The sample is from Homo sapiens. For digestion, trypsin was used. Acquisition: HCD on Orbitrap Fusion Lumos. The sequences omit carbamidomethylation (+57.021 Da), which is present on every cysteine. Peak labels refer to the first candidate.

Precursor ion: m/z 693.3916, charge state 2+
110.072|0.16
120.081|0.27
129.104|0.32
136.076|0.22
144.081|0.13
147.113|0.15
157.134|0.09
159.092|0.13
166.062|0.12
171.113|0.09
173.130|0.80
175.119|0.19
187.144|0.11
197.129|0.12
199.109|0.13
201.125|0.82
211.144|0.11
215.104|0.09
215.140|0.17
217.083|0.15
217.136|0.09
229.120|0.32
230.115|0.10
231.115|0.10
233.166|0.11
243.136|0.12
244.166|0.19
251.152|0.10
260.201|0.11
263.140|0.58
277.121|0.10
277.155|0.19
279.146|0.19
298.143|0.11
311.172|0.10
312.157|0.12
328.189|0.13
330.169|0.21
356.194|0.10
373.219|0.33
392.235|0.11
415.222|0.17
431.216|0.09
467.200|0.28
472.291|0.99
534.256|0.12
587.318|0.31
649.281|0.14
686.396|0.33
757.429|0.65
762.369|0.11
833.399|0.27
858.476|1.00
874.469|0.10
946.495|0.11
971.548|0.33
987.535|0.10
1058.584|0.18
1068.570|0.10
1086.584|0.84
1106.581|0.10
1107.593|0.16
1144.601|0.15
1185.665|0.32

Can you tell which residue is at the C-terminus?
Arginine, symbol R.

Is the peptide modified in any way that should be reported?
None to report.

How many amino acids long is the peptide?
Peptide length = 13 residues.

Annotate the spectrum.
y(1) (175.119), y(3) (373.219), y(4) (472.291), y(5) (587.318), y(6) (686.396), y(7) (757.429), y(8) (858.476), y(9) (971.548), y(10) (1086.584), y(11) (1185.665), b(2) (201.125), b(4) (415.222), y(3)-NH3 (356.194), y(10)-H2O (1068.570), a(2) (173.130), internal AV (171.113), internal LT-CO (187.144), internal VP (197.129), internal PT (199.109), internal VD (215.104), internal LT (215.140), internal DL (229.120), internal DVP (312.157), internal LVD (328.189), internal DLT (330.169)

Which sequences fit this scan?
SLVDLTAVDVPTR, confident, 99%

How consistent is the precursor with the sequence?
A theoretical m/z of 693.3854 puts the error at +9.0 ppm.

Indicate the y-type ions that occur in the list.
y1, y3, y4, y5, y6, y7, y8, y9, y10 and y11.

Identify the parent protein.
NADH dehydrogenase [ubiquinone] iron-sulfur protein 3, mitochondrial (NDUFS3, O75489), residues 110 to 122.